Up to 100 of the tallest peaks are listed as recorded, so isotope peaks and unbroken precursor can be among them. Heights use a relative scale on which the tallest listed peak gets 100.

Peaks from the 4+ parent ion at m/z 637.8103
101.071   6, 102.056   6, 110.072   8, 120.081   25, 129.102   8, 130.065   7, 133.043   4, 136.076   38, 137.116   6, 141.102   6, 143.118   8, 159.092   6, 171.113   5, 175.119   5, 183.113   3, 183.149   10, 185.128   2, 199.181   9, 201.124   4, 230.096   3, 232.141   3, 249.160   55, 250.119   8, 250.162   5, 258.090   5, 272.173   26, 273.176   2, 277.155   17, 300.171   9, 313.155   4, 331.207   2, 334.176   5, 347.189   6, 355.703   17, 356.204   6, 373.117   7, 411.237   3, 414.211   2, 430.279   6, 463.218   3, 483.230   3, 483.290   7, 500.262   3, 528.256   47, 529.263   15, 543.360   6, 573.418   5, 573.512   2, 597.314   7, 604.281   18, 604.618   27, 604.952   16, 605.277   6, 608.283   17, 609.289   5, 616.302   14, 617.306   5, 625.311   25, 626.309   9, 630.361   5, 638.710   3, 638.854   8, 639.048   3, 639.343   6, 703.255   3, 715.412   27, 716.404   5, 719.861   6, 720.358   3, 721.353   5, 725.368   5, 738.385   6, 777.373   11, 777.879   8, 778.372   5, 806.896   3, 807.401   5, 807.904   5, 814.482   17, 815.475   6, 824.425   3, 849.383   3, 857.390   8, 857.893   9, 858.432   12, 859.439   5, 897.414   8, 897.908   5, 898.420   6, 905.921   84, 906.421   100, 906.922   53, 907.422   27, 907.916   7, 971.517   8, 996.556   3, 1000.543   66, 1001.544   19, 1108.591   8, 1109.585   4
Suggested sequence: LWNNPIPC[+57.0215]DMAQHLKSQ[+0.9840]EPRL (75%); alternatively LWNNPIPC[+57.0215]DMAQ[+0.9840]HLKSQEPRL (10%)
Protein: Protein NLRC5 (NLRC5, Q86WI3); Location: 1831-1851; Organism: Homo sapiens; Precursor neutral mass: 2547.212 Da
Annotated peaks for the first candidate:
mz,ion
101.071,imm Q
110.072,imm H
133.043,imm C(cam)
159.092,imm W
272.173,a2
273.176,a2 iso1
300.171,b2
414.211,b3
528.256,b4
529.263,b4 iso1
604.281,y15+++
604.618,y15+++ iso1
604.952,y15+++ iso2
608.283,b5-NH3
609.289,b5-NH3 iso1
625.311,b5
626.309,b5 iso1
719.861,y12++
720.358,y12++ iso1
721.353,b6-NH3
738.385,b6
777.373,y13++
777.879,y13++ iso1
857.390,y14++
857.893,y14++ iso1
897.414,y15-NH3++
905.921,y15++
906.421,y15++ iso1
906.922,y15++ iso2
907.422,y15++ iso3
1108.591,y9
1109.585,y9 iso1

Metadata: organism=Homo sapiens. Sample conditions: strain: Jurkat; extract: K-GG peptide immunoprecipitation; method: SILAC triple labelling (light/medium/heavy), basic reversed-phase fractionation; fraction: basic reversed-phase fraction 8. The peptide ions were fragmented by HCD.